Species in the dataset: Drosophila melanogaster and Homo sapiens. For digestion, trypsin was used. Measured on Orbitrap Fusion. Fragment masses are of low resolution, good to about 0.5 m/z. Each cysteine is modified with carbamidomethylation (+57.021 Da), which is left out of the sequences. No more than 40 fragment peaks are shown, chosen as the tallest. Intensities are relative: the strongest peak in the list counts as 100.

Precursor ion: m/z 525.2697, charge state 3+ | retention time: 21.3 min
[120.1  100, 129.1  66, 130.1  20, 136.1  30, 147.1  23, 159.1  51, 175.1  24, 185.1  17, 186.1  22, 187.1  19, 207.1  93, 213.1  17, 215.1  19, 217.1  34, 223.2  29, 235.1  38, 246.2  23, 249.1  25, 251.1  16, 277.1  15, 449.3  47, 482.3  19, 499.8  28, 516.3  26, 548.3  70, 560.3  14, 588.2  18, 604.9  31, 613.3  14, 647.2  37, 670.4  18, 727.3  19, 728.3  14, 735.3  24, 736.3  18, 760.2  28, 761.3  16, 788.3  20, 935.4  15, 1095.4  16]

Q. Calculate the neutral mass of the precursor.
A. 1572.787 Da, calculated as (m/z − 1.00728) × 3.

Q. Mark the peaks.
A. {"y1 +R": 175.1, "y4 +THF": 560.3, "y5 +S": 647.2, "y6 +L": 760.2, "y7²⁺ +H": 449.3, "y8²⁺ +T": 499.8, "y9 +P": 1095.4, "y9²⁺": 548.3, "y10²⁺ +L": 604.9, "y11²⁺ +M": 670.4, "b2 +SF": 235.1, "b2-H2O": 217.1, "a2": 207.1, "immonium F": 120.1, "y6 M+1": 761.3}

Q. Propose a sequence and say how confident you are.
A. SFMLPTHLSTHFR (0.99)

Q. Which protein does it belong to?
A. LD30467p (M1BP, Q9VHM3, Drosophila melanogaster), residues 371 to 383.

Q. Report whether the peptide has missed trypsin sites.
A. None.